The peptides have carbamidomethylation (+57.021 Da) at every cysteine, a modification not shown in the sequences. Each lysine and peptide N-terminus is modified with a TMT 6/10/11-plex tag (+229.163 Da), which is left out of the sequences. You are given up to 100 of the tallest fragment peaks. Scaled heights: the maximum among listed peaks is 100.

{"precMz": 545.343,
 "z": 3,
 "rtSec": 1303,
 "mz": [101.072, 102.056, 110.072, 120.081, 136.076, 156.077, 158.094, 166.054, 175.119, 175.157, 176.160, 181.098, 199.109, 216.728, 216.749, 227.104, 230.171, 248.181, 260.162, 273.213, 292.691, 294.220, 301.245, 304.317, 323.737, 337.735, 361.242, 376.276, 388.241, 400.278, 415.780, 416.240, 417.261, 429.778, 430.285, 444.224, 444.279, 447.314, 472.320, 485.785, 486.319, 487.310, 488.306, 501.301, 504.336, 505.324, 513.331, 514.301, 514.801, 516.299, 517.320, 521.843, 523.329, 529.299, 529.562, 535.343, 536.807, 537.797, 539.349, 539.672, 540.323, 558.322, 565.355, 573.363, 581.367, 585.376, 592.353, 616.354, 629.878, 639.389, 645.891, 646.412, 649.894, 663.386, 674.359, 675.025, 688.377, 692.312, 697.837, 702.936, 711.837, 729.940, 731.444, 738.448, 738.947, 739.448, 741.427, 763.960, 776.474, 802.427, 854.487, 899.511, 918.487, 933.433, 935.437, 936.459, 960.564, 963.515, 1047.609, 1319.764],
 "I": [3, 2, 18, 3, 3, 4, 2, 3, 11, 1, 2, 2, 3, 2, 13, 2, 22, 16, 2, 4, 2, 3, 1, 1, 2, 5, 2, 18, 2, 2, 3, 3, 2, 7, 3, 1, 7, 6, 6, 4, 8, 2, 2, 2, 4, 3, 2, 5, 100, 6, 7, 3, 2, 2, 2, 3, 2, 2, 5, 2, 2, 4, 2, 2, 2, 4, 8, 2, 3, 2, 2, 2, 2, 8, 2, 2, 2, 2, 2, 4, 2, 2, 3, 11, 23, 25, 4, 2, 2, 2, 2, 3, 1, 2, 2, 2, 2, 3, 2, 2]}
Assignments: 230.171: whole tag | 376.276: y1 | 486.319: b5(2+) | 592.353: y3 | 663.386: y4 | 429.778: b4(2+) | 337.735: b2(2+) | 521.843: b6(2+) | 505.324: y2 | 629.878: b8(2+) | 294.220: b1(2+) | 960.564: y7 | 539.672: precursor-17(3+) | 565.355: b7(2+) | 487.310: y2-18 | 102.056: imm. E | 776.474: y5 | 513.331: b6-17(2+)
Rank 1: KSPSLASEK - very high, 99%
Mods: only the fixed ones
Elemental formula: C64[13C]12H131N14[15N]3O21
Calculated monoisotopic mass: 1633.0019 Da
Matched intensity: 20%
Backbone bonds with an ion: 7 of 8
Order not shown by the fragments: P3-S4

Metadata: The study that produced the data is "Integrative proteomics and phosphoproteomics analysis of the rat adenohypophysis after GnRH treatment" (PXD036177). The biological material was derived from Rattus norvegicus. Enzymatic digestion was performed using trypsin. Spectra from Q Exactive HF, fragmentation method HCD.